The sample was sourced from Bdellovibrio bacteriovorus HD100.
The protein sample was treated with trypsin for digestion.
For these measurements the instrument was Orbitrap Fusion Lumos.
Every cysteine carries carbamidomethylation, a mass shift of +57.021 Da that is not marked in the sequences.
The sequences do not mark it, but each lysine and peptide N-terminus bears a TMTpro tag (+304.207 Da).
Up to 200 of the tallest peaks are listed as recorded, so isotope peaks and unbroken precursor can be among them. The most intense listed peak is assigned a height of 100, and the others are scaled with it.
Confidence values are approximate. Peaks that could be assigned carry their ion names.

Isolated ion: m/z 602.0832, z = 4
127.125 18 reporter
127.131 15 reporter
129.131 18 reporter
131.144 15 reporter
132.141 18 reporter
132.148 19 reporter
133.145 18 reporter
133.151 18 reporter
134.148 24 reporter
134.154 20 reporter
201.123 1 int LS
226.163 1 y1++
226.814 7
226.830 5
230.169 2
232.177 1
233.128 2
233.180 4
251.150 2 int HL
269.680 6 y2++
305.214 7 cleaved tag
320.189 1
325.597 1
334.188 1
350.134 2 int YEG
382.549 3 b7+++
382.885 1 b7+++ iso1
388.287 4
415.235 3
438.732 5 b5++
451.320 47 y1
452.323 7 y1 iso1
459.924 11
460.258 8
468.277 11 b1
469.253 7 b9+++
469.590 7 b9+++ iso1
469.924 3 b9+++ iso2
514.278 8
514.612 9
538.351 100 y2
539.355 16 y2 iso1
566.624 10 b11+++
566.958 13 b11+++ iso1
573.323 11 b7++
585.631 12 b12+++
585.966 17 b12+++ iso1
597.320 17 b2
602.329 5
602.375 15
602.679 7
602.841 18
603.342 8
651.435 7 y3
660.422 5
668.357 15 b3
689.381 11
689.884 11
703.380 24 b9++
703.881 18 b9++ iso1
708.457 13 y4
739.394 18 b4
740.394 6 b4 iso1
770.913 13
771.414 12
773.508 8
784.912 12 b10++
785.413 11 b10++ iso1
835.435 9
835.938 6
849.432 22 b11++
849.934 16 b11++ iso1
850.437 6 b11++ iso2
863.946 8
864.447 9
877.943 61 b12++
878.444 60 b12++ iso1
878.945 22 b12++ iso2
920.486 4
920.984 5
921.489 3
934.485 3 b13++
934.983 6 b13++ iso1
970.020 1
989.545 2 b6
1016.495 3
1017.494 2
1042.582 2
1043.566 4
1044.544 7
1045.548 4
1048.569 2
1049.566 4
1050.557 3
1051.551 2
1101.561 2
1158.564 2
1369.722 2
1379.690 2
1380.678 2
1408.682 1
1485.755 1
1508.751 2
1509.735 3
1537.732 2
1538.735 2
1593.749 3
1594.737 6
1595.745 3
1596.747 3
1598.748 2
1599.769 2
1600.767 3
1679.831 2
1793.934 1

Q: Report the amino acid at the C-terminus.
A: Lysine, symbol K.

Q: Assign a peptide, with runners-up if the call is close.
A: YEAAHLRPYYEGLSK
Est. probability: 0.99
Other possibilities: -

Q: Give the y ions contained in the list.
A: y1, y2, y3 and y4.

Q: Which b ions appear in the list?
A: b1, b2, b3, b4, b5, b6, b7, b9, b10, b11, b12 and b13.

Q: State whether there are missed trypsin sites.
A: No missed cleavages.